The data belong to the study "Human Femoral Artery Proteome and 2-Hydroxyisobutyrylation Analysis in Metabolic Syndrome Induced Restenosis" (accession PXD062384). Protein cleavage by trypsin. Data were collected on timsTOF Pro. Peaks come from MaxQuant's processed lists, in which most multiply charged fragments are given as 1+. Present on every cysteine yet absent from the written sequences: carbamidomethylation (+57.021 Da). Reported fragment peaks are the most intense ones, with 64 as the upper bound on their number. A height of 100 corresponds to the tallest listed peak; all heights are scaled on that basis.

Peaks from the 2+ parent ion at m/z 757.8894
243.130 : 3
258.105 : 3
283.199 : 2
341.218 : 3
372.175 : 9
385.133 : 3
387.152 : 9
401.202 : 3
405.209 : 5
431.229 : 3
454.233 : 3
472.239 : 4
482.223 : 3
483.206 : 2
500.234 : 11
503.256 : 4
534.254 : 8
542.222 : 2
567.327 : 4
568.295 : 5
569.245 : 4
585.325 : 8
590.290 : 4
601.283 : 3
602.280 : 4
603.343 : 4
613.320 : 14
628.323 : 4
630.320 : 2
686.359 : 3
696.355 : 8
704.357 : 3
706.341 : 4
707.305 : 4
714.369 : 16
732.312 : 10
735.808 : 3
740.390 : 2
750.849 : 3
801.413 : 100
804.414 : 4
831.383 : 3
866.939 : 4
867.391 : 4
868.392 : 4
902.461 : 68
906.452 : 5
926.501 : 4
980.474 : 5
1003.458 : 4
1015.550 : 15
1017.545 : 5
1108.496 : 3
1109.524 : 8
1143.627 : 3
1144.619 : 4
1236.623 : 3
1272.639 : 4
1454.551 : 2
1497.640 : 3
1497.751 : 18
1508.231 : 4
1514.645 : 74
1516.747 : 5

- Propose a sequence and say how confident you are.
  LEEQLTPVAEETR 99%

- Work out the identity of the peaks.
  801.413 → y7
902.461 → y8
714.369 → b6
1015.550 → y9
613.320 → b5
500.234 → b4
387.152 → internal-EEQ
372.175 → b3
585.325 → a5
534.254 → y4
696.355 → b6-H2O
405.209 → y3
628.323 → y11-NH3^2+
1272.639 → y11
472.239 → a4
482.223 → b4-H2O
401.202 → y7^2+
704.357 → y6
243.130 → b2
686.359 → y6-H2O
483.206 → b4-NH3

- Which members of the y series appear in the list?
  y3, y4, y6, y7, y8, y9 and y11.

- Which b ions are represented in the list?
  b2, b3, b4, b5 and b6.